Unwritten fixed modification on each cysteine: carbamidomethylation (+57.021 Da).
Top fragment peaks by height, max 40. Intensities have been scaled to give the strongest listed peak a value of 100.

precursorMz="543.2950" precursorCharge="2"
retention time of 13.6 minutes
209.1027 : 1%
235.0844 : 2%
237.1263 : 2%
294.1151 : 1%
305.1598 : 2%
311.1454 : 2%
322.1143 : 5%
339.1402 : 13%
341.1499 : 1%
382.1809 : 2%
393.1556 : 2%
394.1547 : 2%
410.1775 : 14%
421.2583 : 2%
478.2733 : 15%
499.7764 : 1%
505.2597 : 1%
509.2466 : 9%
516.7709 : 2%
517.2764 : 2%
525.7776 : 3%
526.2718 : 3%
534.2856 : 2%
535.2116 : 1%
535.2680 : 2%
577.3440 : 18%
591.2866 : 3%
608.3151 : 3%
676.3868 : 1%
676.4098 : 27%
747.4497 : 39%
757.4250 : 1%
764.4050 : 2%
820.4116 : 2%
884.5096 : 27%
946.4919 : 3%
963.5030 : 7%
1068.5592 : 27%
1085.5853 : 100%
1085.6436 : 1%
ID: SNHAVVGVFR (99%)
Share of listed intensity explained: 81%
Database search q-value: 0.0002
Protein's organism: Akkermansia muciniphila
Stretches of unproven order: F9-R10
Peak identities:
421.2583: y3
478.2733: y4
577.3440: y5
676.4098: y6
747.4497: y7
884.5096: y8
499.7764: y9²⁺
339.1402: b3
410.1775: b4
509.2466: b5
608.3151: b6
764.4050: b8
305.1598: y2-NH3
322.1143: b3-NH3
393.1556: b4-NH3
591.2866: b6-NH3
311.1454: a3
382.1809: a4
534.2856: prec-H2O²⁺
1085.5853: prec
209.1027: internal HA

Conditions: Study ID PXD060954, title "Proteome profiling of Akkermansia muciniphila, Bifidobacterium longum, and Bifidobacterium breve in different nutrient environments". The biological source of the sample is Akkermansia muciniphila ATCC BAA-835. Experimental condition: strain: ATCC BAA-835; treatment: monoculture; medium: BHI base medium; material: cell pellet; time: 24 h. Peptides were generated by digestion with trypsin. MS/MS acquired on timsTOF Pro.